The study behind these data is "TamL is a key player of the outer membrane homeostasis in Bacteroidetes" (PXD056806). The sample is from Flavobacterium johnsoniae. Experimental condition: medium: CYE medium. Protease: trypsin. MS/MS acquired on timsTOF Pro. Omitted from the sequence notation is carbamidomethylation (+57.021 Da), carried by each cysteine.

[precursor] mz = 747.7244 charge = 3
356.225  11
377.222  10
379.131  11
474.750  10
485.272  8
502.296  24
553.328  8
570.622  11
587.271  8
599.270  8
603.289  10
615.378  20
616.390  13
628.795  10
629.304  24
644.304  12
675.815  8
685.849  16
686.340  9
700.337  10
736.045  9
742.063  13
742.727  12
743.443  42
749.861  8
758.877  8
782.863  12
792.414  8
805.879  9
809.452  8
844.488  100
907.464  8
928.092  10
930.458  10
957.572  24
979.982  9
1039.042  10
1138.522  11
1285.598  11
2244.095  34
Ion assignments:
502.296: y4
615.378: y5 +I
743.443: y6 +Q
844.488: y7 +T
957.572: y8 +L
907.464: b8
749.861: b13^2
485.272: y4-NH3
686.340: b6-NH3
Top candidate: IAKNEFGFDDFLTQIQQVK
P(correct): 90%
Could also be: -
Mods: none
Monoisotopic mass: 2240.1477 Da
Cleavages seen: 6 of 18
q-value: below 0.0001
Protein match: Signal recognition particle protein (ffh, A0A1M5KVF0)
Measured neutral mass: 2240.151 Da
Order not shown by the fragments: I1-F8, D9-F11, Q16-K19